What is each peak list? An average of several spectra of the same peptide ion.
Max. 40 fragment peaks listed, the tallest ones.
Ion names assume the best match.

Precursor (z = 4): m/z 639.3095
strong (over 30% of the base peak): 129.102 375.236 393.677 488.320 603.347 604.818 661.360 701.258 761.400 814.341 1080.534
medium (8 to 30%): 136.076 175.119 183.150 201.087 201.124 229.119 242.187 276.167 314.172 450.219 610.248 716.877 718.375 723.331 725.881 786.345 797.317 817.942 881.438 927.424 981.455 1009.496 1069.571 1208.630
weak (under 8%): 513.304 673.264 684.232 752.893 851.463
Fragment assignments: 175.12 -> y1 +R, 276.17 -> y2 +T, 375.24 -> y3 +V, 488.32 -> y4 +I, 603.35 -> y5 +D, 718.38 -> y6 +D, 881.44 -> y7 +Y, 1009.50 -> y8 +Q, 1080.53 -> y9 +A, 1208.63 -> y10 +K, 604.82 -> y10^2+, 661.36 -> y11^2+ +I, 725.88 -> y12^2+ +E, 761.40 -> y13^2+ +A, 817.94 -> y14^2+ +I, 716.88 -> y12-H2O^2+, 752.89 -> y13-NH3^2+, 201.09 -> int AE, 201.12 -> int VT, 229.12 -> int DI, 242.19 -> int IK, 314.17 -> int IAE, 136.08 -> immonium Y
ID: [+42.0106]-DLNM[+15.9949]DC[+57.0215]IIAEIKAQYDDIVTR
Confidence in the match: 0.99
Modified residues: acetylation on the N-terminus, oxidation on M4 and carbamidomethylation on C6
Chemical formula: C108H176N28O39S2
Monoisotopic mass: 2553.2091 Da
Matched intensity: 65%
Cleavages seen: 14 of 20

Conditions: Sample organism: Homo sapiens. Fragmentation = HCD.